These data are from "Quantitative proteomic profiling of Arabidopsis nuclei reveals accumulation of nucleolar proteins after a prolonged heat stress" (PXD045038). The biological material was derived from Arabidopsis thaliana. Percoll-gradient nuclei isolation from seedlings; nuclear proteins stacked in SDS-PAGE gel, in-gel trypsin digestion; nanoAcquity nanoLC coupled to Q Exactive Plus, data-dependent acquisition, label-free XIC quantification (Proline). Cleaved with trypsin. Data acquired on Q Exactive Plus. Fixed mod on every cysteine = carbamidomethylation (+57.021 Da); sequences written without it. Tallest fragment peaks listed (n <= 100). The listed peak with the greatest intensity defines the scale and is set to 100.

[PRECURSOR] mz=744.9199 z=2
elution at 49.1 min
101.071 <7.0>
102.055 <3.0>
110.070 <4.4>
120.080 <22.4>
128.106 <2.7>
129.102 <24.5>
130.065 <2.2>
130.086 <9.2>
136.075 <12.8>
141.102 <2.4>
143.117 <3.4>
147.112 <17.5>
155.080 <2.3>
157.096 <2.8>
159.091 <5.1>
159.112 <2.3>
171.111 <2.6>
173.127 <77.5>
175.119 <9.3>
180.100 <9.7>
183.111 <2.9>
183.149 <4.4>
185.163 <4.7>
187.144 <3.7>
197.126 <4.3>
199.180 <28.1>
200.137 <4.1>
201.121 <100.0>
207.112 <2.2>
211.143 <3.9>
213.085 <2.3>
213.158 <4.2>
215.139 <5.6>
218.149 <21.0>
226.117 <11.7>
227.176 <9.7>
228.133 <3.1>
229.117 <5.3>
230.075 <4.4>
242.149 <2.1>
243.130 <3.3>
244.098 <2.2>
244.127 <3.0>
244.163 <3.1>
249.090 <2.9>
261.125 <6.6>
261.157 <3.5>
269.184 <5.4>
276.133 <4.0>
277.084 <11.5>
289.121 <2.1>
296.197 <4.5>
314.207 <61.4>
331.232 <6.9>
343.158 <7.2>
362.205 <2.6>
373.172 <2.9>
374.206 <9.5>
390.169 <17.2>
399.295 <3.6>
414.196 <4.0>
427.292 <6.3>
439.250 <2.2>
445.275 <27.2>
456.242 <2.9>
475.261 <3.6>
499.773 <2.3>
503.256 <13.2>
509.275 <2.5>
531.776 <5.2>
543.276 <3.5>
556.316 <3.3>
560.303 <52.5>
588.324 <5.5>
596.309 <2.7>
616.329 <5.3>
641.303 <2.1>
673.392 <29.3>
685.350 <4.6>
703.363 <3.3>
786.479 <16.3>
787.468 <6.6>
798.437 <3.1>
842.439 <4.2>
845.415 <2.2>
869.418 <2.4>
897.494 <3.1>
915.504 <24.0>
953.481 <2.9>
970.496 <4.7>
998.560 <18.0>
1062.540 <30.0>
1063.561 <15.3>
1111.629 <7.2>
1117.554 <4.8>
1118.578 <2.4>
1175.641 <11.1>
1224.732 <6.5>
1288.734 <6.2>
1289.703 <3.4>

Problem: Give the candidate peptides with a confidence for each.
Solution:
1. ISLIEVKTCNLAK (good)

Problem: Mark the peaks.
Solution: 102.055 [immonium E], 129.102 [y1-H2O], 130.086 [y1-NH3], 147.112 [y1], 173.127 [a2], 183.111 [b2-H2O], 199.180 [internal LI-CO], 200.137 [y2-H2O], 201.121 [b2], 218.149 [y2], 227.176 [internal LI], 228.133 [internal NL], 229.117 [internal EV], 296.197 [b3-H2O], 314.207 [b3], 331.232 [y3], 399.295 [a4], 427.292 [b4], 445.275 [y4], 531.776 [y9²⁺], 588.324 [y10²⁺], 915.504 [y8-H2O], 1062.540 [y9], 1175.641 [y10], 1288.734 [y11]

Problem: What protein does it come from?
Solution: Protein trichome birefringence-like 15 (TBL15, O80940), residues 135 to 147.

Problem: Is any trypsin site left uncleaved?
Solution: 1 in total, after K7.

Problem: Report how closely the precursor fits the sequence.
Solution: The calculated m/z comes out at 744.9264, for an error of -8.7 ppm.